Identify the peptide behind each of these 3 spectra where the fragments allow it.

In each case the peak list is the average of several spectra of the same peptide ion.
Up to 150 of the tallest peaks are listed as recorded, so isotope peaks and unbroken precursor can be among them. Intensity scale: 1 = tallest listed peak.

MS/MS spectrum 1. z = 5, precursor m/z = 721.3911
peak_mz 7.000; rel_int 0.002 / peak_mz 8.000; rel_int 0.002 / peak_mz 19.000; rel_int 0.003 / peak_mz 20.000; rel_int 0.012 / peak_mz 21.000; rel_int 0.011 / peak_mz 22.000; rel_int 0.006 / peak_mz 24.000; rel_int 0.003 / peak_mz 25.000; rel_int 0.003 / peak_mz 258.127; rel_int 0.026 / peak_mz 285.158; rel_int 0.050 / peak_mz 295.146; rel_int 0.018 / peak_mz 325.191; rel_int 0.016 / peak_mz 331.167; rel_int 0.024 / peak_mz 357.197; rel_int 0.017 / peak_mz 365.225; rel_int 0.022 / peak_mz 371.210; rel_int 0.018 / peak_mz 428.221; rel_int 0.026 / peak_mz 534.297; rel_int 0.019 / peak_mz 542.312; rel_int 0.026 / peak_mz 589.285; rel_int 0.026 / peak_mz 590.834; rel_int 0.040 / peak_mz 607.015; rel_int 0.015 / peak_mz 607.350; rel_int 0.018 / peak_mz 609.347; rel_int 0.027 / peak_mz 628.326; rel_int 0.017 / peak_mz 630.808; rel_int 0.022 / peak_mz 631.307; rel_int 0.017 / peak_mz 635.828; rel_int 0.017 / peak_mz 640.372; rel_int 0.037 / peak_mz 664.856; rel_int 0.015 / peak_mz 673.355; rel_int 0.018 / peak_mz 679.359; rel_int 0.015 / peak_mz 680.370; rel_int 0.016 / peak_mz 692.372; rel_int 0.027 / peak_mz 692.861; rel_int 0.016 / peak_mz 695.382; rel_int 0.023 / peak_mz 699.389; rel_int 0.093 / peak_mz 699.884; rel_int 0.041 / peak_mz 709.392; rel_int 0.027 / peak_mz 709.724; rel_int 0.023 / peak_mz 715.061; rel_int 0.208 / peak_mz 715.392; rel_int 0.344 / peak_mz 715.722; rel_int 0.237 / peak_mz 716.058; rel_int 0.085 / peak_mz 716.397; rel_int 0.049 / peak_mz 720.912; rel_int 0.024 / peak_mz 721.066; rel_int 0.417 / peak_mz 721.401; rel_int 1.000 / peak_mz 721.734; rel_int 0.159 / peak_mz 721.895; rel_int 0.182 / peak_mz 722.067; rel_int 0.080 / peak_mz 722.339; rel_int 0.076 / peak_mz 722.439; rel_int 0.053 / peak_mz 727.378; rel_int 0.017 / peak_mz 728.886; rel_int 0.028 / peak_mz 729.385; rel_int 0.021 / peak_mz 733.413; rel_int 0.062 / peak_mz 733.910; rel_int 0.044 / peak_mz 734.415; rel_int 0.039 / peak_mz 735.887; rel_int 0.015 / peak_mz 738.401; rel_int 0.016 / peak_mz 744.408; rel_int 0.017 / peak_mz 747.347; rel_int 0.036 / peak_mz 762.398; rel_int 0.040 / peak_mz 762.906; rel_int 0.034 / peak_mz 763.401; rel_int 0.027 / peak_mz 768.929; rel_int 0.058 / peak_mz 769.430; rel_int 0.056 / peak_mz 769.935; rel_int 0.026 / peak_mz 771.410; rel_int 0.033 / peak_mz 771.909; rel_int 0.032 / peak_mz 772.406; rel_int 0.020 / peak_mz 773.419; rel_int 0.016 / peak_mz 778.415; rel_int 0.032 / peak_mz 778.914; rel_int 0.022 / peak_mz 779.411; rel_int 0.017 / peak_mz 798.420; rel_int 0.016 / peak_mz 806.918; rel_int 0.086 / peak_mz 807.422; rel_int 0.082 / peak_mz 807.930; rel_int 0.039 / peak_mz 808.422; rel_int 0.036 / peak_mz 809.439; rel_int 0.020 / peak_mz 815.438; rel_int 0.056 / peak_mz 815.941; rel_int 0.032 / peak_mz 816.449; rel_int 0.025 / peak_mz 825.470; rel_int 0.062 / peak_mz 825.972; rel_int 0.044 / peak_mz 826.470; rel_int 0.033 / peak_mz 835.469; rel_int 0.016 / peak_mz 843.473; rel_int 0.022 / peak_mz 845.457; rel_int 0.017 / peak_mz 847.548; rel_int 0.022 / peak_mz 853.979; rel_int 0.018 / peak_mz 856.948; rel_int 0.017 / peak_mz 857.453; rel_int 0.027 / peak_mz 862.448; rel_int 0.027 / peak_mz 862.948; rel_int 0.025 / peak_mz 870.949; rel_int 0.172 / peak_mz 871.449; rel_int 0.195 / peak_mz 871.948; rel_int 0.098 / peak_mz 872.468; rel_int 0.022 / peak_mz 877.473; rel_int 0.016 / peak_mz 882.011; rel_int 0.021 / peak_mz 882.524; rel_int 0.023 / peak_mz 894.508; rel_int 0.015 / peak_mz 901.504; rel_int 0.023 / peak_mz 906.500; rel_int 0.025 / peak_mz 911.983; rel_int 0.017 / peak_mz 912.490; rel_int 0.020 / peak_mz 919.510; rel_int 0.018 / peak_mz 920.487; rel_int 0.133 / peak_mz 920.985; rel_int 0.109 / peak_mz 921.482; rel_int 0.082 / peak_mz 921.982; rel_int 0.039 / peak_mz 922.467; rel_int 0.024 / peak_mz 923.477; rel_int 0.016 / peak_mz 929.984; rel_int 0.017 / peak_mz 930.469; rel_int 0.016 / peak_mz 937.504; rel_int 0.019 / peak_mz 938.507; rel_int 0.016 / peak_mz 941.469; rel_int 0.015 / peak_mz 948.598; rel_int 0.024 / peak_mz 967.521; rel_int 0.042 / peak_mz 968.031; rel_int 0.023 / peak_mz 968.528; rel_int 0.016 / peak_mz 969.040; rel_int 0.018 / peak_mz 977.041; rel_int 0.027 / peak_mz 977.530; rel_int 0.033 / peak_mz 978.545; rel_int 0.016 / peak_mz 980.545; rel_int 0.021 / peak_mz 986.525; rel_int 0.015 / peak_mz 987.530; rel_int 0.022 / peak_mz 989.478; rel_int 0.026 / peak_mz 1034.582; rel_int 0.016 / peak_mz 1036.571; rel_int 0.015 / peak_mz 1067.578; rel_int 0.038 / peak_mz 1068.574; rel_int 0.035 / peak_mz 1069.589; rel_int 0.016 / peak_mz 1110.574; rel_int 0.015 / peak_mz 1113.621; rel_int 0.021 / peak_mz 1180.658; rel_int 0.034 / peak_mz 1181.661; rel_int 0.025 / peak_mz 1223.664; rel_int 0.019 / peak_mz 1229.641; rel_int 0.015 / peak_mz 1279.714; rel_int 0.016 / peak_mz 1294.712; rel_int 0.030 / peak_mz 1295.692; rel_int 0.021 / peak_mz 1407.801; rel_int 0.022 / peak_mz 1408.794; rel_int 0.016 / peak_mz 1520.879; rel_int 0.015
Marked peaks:
* 285.158 = b_3
* 357.197 = internal AWV
* 371.210 = internal LAW
* 534.297 = y_10^2
* 542.312 = y_5-NH3
* 590.834 = y_11^2
* 640.372 = y_12^2
* 692.861 = b_13^2
* 721.401 = prec^5
* 727.378 = b_14-H2O^2
* 733.413 = y_13^2
* 733.910 = y_13^2+i
* 734.415 = y_13^2+2i
* 768.929 = y_14^2
* 769.430 = y_14^2+i
* 769.935 = y_14^2+2i
* 798.420 = b_16-H2O^2
* 825.470 = y_15^2
* 825.972 = y_15^2+i
* 826.470 = y_15^2+2i
* 843.473 = y_8
* 862.448 = b_17-H2O^2
* 862.948 = b_17-H2O^2+i
* 882.011 = y_16^2
* 882.524 = y_16^2+i
* 901.504 = prec^4
* 911.983 = b_18-H2O^2
* 912.490 = b_18-H2O^2+i
* 977.530 = b_19^2
* 980.545 = y_9
* 1067.578 = y_10
* 1068.574 = y_10+i
* 1069.589 = y_10+2i
* 1180.658 = y_11
* 1181.661 = y_11+i
* 1279.714 = y_12
Putative IDs: {"NAVVN[+0.9840]EIAHAHNISAAQVLLAWVISHQGVMAIPK": "low", "NAVVNEIAHAHNISAAQ[+0.9840]VLLAWVISHQGVMAIPK": "very low", "NAVVNEIAHAHN[+0.9840]ISAAQVLLAWVISHQGVMAIPK": "very low"}
Too few site-determining ions to place the modification firmly.

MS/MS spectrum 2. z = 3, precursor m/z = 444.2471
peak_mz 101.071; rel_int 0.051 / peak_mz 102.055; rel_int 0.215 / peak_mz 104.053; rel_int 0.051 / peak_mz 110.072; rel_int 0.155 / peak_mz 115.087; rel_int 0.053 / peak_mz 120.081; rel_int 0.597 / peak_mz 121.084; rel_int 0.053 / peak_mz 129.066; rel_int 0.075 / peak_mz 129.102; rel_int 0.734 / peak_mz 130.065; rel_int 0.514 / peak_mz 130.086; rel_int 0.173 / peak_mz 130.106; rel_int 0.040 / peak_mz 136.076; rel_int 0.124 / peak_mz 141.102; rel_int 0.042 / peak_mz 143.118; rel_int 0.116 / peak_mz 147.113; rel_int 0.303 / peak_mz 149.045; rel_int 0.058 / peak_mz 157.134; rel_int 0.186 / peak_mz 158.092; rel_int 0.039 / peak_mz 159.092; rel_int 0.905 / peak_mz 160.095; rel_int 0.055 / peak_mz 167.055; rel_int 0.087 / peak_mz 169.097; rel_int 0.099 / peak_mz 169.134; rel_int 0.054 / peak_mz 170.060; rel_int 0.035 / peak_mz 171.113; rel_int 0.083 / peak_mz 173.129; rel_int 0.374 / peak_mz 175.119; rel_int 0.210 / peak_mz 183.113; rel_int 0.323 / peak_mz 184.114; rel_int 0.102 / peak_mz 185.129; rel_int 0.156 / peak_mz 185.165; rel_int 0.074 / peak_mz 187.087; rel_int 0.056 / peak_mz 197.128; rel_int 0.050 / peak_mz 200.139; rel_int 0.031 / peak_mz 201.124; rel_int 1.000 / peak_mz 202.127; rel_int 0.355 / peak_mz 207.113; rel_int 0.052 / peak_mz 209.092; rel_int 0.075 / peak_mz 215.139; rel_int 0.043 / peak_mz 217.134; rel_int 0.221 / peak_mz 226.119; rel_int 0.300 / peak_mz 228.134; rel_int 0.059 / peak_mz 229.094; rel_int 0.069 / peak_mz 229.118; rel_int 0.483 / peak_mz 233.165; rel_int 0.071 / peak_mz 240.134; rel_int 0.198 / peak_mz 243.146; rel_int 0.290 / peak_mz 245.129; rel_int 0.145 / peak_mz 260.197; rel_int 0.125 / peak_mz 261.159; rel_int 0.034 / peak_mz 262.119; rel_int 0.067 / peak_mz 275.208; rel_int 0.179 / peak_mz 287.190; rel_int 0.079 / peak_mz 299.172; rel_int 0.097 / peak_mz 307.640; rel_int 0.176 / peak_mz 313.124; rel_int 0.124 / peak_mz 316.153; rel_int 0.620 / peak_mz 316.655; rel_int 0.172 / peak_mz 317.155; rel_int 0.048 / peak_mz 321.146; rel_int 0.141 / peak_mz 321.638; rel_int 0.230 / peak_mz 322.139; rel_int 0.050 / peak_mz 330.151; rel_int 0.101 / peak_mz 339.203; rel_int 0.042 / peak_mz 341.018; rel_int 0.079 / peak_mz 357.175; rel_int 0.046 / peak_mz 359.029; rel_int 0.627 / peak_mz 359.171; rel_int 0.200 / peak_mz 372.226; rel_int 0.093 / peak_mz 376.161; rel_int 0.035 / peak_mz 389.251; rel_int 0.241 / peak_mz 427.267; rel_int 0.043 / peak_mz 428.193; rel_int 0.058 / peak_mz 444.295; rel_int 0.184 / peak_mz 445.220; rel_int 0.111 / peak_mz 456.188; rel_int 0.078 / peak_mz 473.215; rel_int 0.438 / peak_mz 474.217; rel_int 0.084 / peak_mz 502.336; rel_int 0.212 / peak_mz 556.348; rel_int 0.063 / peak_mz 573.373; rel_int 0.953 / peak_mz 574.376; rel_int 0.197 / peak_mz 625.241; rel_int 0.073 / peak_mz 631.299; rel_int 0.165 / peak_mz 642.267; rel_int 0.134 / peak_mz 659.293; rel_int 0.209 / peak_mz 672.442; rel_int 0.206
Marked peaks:
* 120.081 = imm(F)
* 121.084 = imm(F)+i
* 129.102 = y_1-H2O
* 130.086 = y_1-NH3
* 130.106 = y_1-H2O+i
* 147.113 = y_1
* 159.092 = imm(W)
* 160.095 = imm(W)+i
* 217.134 = a_2
* 245.129 = b_2
* 275.208 = y_2
* 287.190 = y_5^2
* 299.172 = internal ALN
* 359.171 = b_3
* 372.226 = y_3-NH3
* 376.161 = internal FNN
* 389.251 = y_3
* 427.267 = internal ALNK
* 445.220 = a_4
* 456.188 = b_4-NH3
* 473.215 = b_4
* 474.217 = b_4+i
* 502.336 = y_4
* 556.348 = y_5-NH3
* 573.373 = y_5
* 574.376 = y_5+i
* 631.299 = a_5
* 642.267 = b_5-NH3
* 659.293 = b_5
* 672.442 = y_6
Putative IDs: {"PFNNWVALNKK": "very high"}
Monoisotopic mass: 1329.7194 Da; Explained intensity: 43%

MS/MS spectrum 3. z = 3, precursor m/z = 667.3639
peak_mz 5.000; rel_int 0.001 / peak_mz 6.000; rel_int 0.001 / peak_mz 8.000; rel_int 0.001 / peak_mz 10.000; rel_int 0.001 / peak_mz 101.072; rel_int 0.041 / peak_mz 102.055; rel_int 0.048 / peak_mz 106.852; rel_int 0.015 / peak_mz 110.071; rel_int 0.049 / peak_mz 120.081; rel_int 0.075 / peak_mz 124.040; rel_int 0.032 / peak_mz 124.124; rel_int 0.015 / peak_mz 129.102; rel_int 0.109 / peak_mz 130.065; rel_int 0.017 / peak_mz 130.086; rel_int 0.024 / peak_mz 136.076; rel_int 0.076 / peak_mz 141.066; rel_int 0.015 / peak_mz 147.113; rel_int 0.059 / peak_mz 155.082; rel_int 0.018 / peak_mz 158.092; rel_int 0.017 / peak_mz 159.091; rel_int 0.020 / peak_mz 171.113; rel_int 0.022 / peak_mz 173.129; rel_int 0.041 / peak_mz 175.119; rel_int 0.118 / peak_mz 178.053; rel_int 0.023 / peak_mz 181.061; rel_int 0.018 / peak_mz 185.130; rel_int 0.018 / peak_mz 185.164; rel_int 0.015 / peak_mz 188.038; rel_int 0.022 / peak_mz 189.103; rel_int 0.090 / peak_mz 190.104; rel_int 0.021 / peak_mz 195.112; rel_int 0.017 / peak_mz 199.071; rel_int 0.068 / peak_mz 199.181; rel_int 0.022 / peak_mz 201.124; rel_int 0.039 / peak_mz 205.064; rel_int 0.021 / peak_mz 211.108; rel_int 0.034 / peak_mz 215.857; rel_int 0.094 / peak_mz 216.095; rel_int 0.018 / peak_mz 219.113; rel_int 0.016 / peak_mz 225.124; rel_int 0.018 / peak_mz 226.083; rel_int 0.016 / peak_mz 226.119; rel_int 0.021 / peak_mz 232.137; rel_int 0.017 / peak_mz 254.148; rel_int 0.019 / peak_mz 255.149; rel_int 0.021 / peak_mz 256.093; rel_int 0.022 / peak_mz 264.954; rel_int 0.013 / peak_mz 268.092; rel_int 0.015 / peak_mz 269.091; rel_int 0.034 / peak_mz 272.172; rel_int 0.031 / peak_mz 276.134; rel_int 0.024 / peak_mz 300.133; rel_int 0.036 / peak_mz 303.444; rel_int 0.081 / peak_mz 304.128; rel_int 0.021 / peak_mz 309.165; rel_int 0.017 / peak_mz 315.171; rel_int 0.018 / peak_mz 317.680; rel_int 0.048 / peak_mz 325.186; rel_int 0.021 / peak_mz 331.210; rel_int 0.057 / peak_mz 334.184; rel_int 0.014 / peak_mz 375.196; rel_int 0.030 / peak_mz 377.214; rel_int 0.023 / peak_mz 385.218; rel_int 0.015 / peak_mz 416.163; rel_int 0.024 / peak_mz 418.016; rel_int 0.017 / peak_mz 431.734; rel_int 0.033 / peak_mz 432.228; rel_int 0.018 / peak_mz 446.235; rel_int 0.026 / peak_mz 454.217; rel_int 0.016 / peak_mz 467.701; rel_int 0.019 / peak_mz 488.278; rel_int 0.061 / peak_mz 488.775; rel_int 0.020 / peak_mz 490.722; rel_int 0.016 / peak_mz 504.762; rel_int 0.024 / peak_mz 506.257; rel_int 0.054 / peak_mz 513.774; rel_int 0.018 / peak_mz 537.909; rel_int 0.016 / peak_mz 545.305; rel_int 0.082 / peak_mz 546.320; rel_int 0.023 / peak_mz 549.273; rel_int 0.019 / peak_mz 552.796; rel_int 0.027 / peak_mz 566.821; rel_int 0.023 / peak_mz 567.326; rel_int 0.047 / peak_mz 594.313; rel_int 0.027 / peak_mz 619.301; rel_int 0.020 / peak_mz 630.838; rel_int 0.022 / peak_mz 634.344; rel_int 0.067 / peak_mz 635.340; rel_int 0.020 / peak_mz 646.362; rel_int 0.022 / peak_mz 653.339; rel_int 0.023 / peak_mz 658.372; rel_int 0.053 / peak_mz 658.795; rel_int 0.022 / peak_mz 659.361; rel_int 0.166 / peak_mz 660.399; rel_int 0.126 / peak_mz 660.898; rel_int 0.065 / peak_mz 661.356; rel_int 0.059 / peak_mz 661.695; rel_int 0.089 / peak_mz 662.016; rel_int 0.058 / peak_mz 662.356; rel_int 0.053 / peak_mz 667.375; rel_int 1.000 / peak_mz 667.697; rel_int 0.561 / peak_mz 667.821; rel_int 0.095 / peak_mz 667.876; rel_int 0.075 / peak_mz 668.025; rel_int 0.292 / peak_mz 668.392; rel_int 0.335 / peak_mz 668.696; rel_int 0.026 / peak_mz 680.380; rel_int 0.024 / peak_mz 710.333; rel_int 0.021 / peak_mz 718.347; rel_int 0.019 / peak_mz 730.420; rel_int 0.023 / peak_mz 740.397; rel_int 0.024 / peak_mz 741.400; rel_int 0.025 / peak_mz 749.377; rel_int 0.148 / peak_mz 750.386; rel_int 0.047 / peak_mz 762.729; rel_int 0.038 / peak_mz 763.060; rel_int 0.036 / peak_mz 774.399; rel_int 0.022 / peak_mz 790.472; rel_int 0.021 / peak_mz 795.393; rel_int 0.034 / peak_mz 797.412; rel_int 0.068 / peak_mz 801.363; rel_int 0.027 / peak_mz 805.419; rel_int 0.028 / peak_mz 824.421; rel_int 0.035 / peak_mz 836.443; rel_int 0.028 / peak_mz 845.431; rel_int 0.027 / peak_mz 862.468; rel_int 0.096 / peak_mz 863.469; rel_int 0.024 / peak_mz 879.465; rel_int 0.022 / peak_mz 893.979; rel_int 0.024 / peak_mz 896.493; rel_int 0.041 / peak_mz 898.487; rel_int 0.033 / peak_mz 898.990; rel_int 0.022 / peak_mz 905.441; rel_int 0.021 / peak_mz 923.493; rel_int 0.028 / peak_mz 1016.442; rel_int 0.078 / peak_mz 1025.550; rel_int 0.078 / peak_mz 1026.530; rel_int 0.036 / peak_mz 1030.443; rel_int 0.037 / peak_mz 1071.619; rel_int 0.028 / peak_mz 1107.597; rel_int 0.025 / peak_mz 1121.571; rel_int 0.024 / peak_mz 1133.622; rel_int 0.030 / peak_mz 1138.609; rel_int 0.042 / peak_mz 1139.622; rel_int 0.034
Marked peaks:
* 101.072 = imm(Q)
* 102.055 = imm(E)
* 158.092 = y_1-NH3
* 175.119 = y_1
* 216.095 = a_2
* 226.083 = b_2-H2O
* 309.165 = y_5-NH3^2
* 317.680 = y_5^2
* 375.196 = y_6^2
* 377.214 = y_3
* 431.734 = y_7^2
* 432.228 = y_7^2+i
* 488.278 = y_8^2
* 488.775 = y_8^2+i
* 504.762 = b_9-NH3^2
* 506.257 = y_4
* 552.796 = y_9^2
* 630.838 = y_11^2
* 634.344 = y_5
* 635.340 = y_5+i
* 661.356 = prec-H2O^3
* 661.695 = prec-NH3^3
* 740.397 = b_6
* 749.377 = y_6
* 750.386 = y_6+i
* 797.412 = b_7
* 845.431 = y_7-NH3
* 862.468 = y_7
* 863.469 = y_7+i
* 879.465 = b_8-NH3
* 896.493 = b_8
* 1025.550 = b_9
* 1121.571 = b_10-NH3
* 1138.609 = b_10
* 1139.622 = b_10+i
Putative IDs: {"N[+0.9840]QLRLNGVELLDKETTR": "low", "NQLRLN[+0.9840]GVELLDKETTR": "low"}
Too few site-determining ions to place the modification firmly.

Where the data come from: The sample comes from Escherichia coli. Frag. method: HCD.